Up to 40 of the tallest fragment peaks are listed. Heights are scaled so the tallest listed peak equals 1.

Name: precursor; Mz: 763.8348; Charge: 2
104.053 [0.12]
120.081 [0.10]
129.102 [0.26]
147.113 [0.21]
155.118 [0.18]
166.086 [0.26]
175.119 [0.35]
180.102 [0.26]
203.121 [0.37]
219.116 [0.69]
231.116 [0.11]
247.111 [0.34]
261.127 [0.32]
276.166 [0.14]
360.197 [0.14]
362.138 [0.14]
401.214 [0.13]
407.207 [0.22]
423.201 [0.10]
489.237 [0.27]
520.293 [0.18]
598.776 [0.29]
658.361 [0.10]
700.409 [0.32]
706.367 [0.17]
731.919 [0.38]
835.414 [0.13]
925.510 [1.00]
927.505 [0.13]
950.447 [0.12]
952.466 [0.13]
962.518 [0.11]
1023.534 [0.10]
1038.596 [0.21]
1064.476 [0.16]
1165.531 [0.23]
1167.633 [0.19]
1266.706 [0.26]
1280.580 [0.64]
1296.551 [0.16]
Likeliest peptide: M[Oxidation]VDTNDEWIMTR (confident)
PTMs: oxidation on M1; Molecular formula: C63H99N17O23S2; Error: +0.6 ppm; Intensity explained: 31%; Backbone bonds with an ion: 10 of 11; Order not shown by the fragments: M1-V2
Matched peaks: y1 (175.119); y2 (276.166); y3 (407.207); y4 (520.293); y5 (706.367); y6 (835.414); y7 (950.447); y8 (1064.476); y9 (1165.531); b2 (247.111); b3 (362.138); a2 (219.116); M immonium (104.053)
Probable co-eluting peptide: IM[Oxidation]VELPGIKEPER (2+), giving b2 (261.127); b3 (360.197); y3 (401.214); b4 (489.237); y8 (925.510); y9 (1038.596); y10 (1167.633); y11 (1266.706)

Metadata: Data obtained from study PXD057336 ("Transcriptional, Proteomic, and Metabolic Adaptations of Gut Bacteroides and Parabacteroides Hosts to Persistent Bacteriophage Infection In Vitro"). Proteolysis: trypsin. Which instrument and fragmentation? Orbitrap Exploris 480 and HCD.